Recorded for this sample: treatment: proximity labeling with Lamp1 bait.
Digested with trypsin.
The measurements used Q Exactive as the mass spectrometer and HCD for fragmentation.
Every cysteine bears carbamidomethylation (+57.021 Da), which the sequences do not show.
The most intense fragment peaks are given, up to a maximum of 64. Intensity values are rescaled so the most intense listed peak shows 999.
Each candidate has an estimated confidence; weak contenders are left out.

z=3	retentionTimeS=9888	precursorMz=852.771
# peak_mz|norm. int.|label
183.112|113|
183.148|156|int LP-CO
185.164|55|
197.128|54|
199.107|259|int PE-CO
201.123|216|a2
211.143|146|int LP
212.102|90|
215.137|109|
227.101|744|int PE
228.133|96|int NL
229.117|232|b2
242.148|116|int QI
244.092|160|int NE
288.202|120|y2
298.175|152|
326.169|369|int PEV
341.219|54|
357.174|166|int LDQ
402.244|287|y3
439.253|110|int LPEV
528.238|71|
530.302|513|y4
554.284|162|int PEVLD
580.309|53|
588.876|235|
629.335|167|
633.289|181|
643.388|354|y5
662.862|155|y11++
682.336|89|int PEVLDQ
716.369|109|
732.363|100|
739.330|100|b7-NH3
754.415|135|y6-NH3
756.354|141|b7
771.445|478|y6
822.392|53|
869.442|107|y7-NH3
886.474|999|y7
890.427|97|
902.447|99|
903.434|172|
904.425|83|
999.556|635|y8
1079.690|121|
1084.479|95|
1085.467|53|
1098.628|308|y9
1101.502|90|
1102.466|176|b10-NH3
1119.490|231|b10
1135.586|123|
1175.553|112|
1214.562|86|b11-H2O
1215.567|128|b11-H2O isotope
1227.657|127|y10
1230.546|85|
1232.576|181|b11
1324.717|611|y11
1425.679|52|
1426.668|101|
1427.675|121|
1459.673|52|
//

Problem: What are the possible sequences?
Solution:
- LDLGNNEFSELPEVLDQIQNLR, 99%

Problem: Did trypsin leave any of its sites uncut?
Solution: No, none.